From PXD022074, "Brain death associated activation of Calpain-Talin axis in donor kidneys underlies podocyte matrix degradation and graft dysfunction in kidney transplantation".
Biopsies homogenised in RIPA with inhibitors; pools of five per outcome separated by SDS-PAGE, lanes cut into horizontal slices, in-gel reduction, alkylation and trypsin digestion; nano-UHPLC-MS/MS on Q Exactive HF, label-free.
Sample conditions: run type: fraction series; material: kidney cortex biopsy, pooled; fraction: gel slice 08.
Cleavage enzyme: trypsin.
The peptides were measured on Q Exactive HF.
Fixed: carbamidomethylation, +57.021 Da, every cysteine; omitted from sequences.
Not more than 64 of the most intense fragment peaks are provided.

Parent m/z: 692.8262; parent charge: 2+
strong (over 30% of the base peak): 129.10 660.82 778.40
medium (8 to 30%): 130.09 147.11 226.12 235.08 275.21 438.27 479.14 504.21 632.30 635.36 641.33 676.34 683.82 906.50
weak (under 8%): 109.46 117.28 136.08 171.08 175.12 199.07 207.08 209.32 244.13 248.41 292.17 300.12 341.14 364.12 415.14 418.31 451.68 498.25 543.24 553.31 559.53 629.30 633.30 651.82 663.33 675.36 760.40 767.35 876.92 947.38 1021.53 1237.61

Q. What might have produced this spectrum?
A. M(+15.99)SEDKPQDYKK
ID confidence: confident
Alternative assignments: -

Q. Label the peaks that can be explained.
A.
129.10	y1-H2O
660.82	precursor-CH4SO(2+)
778.40	y6
147.11	y1
438.27	y3
235.08	b2
906.50	y7
275.21	y2
683.82	precursor-H2O(2+)
632.30	int(PQDYK)
130.09	y1-NH3
479.14	b4
504.21	int(PQDY)
226.12	int(PQ)
1021.53	y8
364.12	b3
171.08	b2-CH4SO
244.13	int(DK)
947.38	b8
760.40	y6-H2O
341.14	int(PQD)
415.14	b4-CH4SO
207.08	a2
1237.61	y10
136.08	imm Y
300.12	b3-CH4SO
292.17	int(YK)
553.31	y4
543.24	b5-CH4SO

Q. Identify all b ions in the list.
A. b2, b3, b4 and b8.

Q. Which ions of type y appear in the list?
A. y1, y2, y3, y4, y6, y7, y8 and y10.

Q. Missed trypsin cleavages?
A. 1, on the C-terminal side of K10.